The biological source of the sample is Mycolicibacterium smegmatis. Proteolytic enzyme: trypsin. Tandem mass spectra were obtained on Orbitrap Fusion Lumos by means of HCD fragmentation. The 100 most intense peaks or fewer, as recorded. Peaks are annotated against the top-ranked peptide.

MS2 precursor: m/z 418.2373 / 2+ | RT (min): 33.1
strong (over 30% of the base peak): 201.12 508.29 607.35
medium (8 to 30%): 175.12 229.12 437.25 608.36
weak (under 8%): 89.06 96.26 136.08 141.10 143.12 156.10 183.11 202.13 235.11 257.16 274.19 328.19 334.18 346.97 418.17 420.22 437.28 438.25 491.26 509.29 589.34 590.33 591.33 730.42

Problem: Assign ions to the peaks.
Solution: 201.12 -> a2+; 607.35 -> y5+; 508.29 -> y4+; 229.12 -> b2+; 608.36 -> y5+ isotope; 437.25 -> y3+; 175.12 -> y1+; 202.13 -> a2+ isotope; 509.29 -> y4+ isotope; 257.16 -> y2-NH3+; 334.18 -> internal-VAY; 420.22 -> y3-NH3+; 136.08 -> Y immonium; 438.25 -> y3+ isotope; 235.11 -> internal-AY; 274.19 -> y2+; 328.19 -> b3+; 491.26 -> y4-NH3+; 590.33 -> y5-NH3+; 591.33 -> y5-NH3+ isotope

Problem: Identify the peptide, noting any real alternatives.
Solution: DIVAYVR
Probability: 0.95

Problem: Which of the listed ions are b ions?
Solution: b2 and b3.

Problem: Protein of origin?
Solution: Cytochrome bc1 complex cytochrome c subunit (qcrC, I7FPH1), residues 244 to 250 (other genes whose proteins hold it: 1).